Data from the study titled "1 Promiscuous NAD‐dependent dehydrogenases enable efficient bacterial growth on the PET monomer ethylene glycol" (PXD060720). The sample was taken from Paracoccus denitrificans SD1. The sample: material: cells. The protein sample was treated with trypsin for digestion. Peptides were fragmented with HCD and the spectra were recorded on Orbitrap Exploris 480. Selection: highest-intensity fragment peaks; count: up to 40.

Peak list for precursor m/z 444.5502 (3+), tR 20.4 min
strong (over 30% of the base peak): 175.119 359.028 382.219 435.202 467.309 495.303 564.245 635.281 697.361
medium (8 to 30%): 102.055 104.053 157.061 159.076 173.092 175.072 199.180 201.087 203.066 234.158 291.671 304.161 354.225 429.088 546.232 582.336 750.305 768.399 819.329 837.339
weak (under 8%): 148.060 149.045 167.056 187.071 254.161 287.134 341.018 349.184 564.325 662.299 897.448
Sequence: RPAGISDAEMER (very strong, 99%)
Chemical formula: C53H90N18O20S
Precursor error: -0.9 ppm
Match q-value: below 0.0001
Protein match: Translation initiation factor IF-2 (infB, A1B587)
Protein positions: 69-80
Observed mass: 1330.629 Da
Explained peaks: y1 at 175.12 | y2 at 304.16 | y3 at 435.20 | y4 at 564.25 | y5 at 635.28 | y6 at 750.31 | y7 at 837.34 | b2 at 254.16 | b4 at 382.22 | b5 at 495.30 | b6 at 582.34 | b6++ at 291.67 | b7 at 697.36 | b7++ at 349.18 | b8 at 768.40 | b9 at 897.45 | y2-NH3 at 287.13 | y4-H2O at 546.23 | y7-H2O at 819.33 | b6-H2O at 564.33 | a4 at 354.23 | a5 at 467.31 | int. DA-CO at 159.08 | int. AE-CO at 173.09 | int. SD-CO at 175.07 | int. DA at 187.07 | int. AE at 201.09 | int. SD at 203.07 | imm. E at 102.06 | imm. M at 104.05